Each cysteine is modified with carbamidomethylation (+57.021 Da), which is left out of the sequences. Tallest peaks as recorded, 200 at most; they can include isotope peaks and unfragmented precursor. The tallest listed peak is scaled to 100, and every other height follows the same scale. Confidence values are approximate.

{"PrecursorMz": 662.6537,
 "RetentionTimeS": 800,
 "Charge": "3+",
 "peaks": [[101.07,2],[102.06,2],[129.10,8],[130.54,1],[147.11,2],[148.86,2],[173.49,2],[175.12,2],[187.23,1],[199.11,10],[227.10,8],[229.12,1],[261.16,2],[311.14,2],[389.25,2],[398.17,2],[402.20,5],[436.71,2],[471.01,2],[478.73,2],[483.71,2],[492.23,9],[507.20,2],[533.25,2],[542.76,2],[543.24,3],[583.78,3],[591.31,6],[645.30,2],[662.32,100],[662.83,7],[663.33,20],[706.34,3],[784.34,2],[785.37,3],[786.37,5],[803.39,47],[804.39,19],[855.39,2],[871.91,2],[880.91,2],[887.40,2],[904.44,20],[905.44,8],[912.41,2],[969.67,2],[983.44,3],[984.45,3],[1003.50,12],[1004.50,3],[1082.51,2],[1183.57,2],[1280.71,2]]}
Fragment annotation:
m/z 147.11: y1
m/z 261.16: y2
m/z 389.25: y3
m/z 591.31: y5
m/z 706.34: y6
m/z 803.39: y7
m/z 402.20: y7++
m/z 904.44: y8
m/z 1003.50: y9
m/z 227.10: b2
m/z 398.17: b4
m/z 784.34: b7
m/z 855.39: b8
m/z 983.44: b9
m/z 492.23: b9++
m/z 1082.51: b10
m/z 1183.57: b11
m/z 129.10: y1-H2O
m/z 785.37: y7-H2O
m/z 786.37: y7-NH3
m/z 887.40: y8-NH3
m/z 871.91: y16-NH3++
m/z 483.71: b9-NH3++
m/z 533.25: b10-NH3++
m/z 583.78: b11-NH3++
m/z 199.11: a2
m/z 543.24: internal-PDSDK
m/z 101.07: Q immonium
m/z 102.06: E immonium
m/z 804.39: y7 M+1
m/z 984.45: b9 M+1
m/z 1004.50: y9 M+1
Call: PEGNKEEAQVTPDSDKNK
Estimated probability: 0.99
Competing matches: -
Modified residues: none | Formula: C81H132N24O34 | Organism: Homo sapiens | Measured neutral mass: 1984.939 Da | Order not fixed by the main ion series: P1-E2, G3-N4, K5-E7, S14-D15

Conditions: The specimen is from Homo sapiens. Method used for fragmentation: HCD.